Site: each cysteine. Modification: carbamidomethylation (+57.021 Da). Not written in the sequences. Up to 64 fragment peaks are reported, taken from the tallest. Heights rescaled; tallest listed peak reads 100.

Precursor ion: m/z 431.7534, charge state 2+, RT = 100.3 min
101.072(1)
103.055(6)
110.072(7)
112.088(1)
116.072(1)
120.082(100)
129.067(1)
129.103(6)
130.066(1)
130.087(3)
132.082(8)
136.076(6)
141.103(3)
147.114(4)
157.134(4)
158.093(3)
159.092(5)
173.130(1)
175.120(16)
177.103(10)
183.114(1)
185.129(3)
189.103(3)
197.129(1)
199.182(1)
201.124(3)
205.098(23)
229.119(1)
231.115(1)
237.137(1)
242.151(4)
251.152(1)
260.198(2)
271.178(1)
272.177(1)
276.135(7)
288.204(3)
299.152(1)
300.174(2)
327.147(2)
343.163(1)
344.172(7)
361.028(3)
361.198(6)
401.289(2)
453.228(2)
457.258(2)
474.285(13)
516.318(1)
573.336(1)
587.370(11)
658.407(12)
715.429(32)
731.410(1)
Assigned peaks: 101.072 [int. GA-28] | 112.088 [imm. R-17] | 120.082 [imm. F] | 129.067 [int. GA] | 157.134 [int. AL-28] | 158.093 [y1-17] | 159.092 [imm. W] | 175.120 [y1] | 177.103 [a2] | 185.129 [int. AL] | 205.098 [b2] | 242.151 [int. GAL] | 272.177 [int. LW-28] | 276.135 [b3] | 300.174 [int. LW] | 344.172 [y2-17] | 361.198 [y2] | 457.258 [y3-17] | 474.285 [y3] | 587.370 [y4] | 658.407 [y5] | 715.429 [y6]
Rank 1: FGALLWR (confident)
Formula: C43H63N11O8 | Theoretical neutral mass: 861.4861 Da | Mass error: +7.1 ppm | Explained intensity: 76% | From protein: ATPase synthesis protein 25, mitochondrial (ATP25, Q59UH7) | Taxon: Candida albicans | Measured neutral mass: 861.492 Da | Order not shown by the fragments: none

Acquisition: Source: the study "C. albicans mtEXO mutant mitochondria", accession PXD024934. Sampled organism(s): Candida albicans. Digestion protease: trypsin. For these measurements the instrument was LTQ Orbitrap Elite and fragmentation was done by HCD.